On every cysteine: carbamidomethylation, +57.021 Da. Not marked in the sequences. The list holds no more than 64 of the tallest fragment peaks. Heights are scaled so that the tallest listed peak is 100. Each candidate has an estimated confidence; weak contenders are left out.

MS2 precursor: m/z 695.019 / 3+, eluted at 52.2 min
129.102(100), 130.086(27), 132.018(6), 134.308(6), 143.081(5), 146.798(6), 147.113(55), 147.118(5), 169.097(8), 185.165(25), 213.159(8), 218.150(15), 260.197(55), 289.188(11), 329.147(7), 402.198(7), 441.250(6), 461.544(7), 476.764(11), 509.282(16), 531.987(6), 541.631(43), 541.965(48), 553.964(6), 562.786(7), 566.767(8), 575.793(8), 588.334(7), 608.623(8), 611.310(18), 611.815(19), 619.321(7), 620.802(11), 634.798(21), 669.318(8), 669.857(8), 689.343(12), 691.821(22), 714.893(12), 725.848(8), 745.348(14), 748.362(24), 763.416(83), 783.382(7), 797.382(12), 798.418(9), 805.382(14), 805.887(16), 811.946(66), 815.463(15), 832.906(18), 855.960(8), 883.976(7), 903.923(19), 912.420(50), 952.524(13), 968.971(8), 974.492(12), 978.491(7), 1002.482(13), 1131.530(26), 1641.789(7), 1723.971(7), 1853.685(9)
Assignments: [(147.113, "y1 +K"), (260.197, "y2 +L"), (588.334, "y5 +NVD"), (815.463, "y7 +NL"), (952.524, "y8 +H"), (476.764, "y8(2+)"), (669.857, "y12(2+)"), (745.348, "b6"), (1002.482, "b9 +GSL"), (1131.530, "b10 +E"), (634.798, "b11(2+) +H"), (691.821, "b12(2+) +N"), (748.362, "b13(2+) +L"), (805.382, "b14(2+) +N"), (912.420, "b16(2+) +VD"), (968.971, "b17(2+) +L"), (129.102, "y1-H2O"), (130.086, "y1-NH3"), (783.382, "y14-NH3(2+)"), (903.923, "b16-NH3(2+)"), (974.492, "a9"), (689.343, "prec-NH3(3+)"), (329.147, "int NVD"), (805.887, "b14(2+)+i")]
Interpretation: KTDREDGSLEHNLNVDLK
Match confidence: 0.99
Bonds covered: 9 of 17
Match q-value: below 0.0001
Protein's organism: Trichoplusia ni

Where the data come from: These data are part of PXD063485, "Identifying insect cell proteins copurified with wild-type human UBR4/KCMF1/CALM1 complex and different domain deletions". Species sampled: Trichoplusia ni. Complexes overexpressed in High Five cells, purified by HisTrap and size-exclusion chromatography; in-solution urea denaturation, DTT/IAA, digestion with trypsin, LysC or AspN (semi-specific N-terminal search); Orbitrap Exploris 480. Experimental condition: strain: High Five cells; material: purified recombinant human UBR4/KCMF1/CALM1 complex with copurified insect proteins; extract: HisTrap affinity and size-exclusion purification. Proteins were cut into peptides with trypsin. For these measurements the instrument was Orbitrap Exploris 480 and fragmentation was done by HCD.